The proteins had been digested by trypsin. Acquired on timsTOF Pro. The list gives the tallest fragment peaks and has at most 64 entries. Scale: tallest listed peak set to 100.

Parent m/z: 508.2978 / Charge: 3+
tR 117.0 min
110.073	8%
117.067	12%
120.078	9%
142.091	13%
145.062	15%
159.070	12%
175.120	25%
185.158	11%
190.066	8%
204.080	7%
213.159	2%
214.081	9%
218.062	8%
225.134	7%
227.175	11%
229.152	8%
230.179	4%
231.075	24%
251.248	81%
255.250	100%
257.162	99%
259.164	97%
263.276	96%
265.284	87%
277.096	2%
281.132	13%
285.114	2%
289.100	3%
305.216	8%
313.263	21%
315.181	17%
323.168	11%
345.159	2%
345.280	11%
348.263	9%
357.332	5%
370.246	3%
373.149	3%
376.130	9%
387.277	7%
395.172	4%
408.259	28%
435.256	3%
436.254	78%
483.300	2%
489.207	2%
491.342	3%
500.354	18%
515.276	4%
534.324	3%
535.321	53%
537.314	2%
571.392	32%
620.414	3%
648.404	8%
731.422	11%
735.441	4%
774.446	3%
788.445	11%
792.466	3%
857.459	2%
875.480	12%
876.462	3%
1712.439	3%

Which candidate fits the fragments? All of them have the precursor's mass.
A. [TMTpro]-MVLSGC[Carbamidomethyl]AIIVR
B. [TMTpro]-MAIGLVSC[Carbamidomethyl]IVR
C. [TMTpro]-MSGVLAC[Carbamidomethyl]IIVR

A.

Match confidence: confident
Fragment matches: {"y1": 175.120, "y2-NH3": 257.162, "whole tag": 305.216, "internal C[Carbamidomethyl]AI": 345.159, "y3-NH3": 370.246, "internal SGC[Carbamidomethyl]A": 376.130, "y3": 387.277, "a1": 408.259, "b1": 436.254, "y4": 500.354, "b2": 535.321, "y5": 571.392, "a3": 620.414, "b3": 648.404, "y6": 731.422, "b4": 735.441, "b5-H2O": 774.446, "y7": 788.445, "b5": 792.466, "y8-H2O": 857.459, "y8": 875.480}